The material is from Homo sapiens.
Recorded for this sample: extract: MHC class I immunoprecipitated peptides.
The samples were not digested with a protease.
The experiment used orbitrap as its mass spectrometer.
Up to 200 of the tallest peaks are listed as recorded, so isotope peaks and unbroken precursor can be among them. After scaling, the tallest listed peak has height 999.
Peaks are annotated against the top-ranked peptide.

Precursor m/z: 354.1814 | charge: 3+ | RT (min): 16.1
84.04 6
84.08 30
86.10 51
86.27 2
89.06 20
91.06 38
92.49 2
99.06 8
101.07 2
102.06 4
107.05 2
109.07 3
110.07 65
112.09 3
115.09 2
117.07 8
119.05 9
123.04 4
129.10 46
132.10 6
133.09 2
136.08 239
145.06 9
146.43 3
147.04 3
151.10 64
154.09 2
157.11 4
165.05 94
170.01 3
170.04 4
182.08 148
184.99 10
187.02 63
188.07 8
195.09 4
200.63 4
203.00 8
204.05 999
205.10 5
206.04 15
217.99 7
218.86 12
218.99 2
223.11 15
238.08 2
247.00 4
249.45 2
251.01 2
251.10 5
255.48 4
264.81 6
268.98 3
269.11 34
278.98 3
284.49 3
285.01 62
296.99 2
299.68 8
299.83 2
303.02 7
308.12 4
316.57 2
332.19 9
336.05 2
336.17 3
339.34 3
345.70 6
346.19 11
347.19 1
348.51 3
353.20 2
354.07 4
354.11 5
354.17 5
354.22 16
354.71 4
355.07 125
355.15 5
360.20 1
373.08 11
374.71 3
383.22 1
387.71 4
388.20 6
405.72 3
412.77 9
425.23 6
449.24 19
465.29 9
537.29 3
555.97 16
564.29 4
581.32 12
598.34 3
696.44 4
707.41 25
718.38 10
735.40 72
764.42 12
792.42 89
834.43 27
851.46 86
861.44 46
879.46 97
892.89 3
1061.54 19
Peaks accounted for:
182.08: y1
269.11: y2
200.63: b3^2+
598.34: b5
299.68: b5^2+
735.40: b6
792.42: b7
879.46: b8
251.10: y2-H2O
308.12: y3-H2O
383.22: b3-NH3
581.32: b5-NH3
718.38: b6-NH3
387.71: b7-H2O^2+
388.20: b7-NH3^2+
861.44: b8-H2O
707.41: a6
764.42: a7
851.46: a8
110.07: imm. H
112.09: imm. R-NH3
136.08: imm. Y
Candidates, best first:
#1 RSRPTHGSY, probability 0.90
Error: +1.3 ppm; Matched intensity: 32%; Backbone bonds with an ion: 5 of 8; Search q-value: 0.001; Taxon: Homo sapiens; Neutral mass: 1059.522 Da; Residues the ladder does not order: R1-R3, P4-T5